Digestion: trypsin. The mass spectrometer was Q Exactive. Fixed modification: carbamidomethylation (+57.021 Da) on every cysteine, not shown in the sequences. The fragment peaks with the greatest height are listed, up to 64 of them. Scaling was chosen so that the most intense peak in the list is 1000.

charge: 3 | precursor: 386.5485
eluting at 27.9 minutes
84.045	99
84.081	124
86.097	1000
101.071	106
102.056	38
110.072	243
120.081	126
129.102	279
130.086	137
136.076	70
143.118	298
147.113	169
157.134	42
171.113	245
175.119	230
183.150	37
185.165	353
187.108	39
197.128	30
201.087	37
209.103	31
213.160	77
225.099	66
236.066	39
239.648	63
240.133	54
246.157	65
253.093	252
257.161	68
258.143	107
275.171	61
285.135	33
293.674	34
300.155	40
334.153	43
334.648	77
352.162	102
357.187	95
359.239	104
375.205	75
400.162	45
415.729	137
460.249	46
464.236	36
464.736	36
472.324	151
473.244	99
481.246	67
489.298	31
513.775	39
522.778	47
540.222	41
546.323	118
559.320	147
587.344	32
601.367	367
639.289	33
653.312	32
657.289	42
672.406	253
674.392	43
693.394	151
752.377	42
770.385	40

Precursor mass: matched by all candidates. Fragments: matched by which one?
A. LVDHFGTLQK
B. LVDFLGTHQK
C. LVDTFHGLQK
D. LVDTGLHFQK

Chosen: A (LVDHFGTLQK). Ion types: b and y; matched: 10 for A, 6 for B, 8 for C and 6 for D.

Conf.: very strong, 99%
Fragment matches:
84.045,immonium Q-NH3
84.081,immonium K-NH3
86.097,immonium L/I
101.071,immonium Q
110.072,immonium H
120.081,immonium F
129.102,y1-H2O
130.086,y1-NH3
147.113,y1
185.165,a2
213.160,b2
225.099,internal DH-CO
253.093,internal DH
257.161,y2-H2O
258.143,y2-NH3
275.171,y2
285.135,internal HF
352.162,internal VDH
400.162,internal DHF
415.729,y7^2
464.236,y8-H2O^2
464.736,y8-H2O^2 M+1
473.244,y8^2
489.298,y4
513.775,y9-H2O^2
522.778,y9^2
546.323,y5
693.394,y6
752.377,b7-H2O
770.385,b7
Likely co-fragmented peptide: VAEILAR, charge 2, m/z 386.24; its peaks: b2 171.113, y1 175.119, y2 246.157, b3 300.155, y3 359.239, y4 472.324, y5 601.367, y6 672.406